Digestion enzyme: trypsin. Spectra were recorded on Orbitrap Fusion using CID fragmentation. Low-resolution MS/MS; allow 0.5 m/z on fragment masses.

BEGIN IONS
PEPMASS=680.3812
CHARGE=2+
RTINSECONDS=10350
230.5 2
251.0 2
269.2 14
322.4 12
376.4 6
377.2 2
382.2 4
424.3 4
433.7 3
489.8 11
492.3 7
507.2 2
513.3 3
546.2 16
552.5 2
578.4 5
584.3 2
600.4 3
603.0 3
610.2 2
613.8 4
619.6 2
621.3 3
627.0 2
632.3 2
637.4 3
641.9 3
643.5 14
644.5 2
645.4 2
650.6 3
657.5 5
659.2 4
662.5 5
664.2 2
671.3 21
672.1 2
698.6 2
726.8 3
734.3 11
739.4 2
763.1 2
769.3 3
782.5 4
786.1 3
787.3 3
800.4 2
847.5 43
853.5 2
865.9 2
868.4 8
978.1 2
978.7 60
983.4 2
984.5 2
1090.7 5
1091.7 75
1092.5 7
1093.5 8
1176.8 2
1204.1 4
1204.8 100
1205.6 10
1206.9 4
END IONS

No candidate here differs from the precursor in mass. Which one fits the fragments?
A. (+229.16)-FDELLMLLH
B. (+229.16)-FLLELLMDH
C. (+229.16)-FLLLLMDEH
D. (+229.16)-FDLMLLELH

The answer is (+229.16)-FDELLMLLH, option A.

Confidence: 0.99
Labelled peaks:
269.2	y2
382.2	y3
492.3	b2
513.3	y4
621.3	b3
671.3	precursor-H2O^2+
734.3	b4
847.5	b5
868.4	y7
978.7	b6
983.4	y8
984.5	y8 M+1
1091.7	b7
1092.5	b7 M+1
1204.8	b8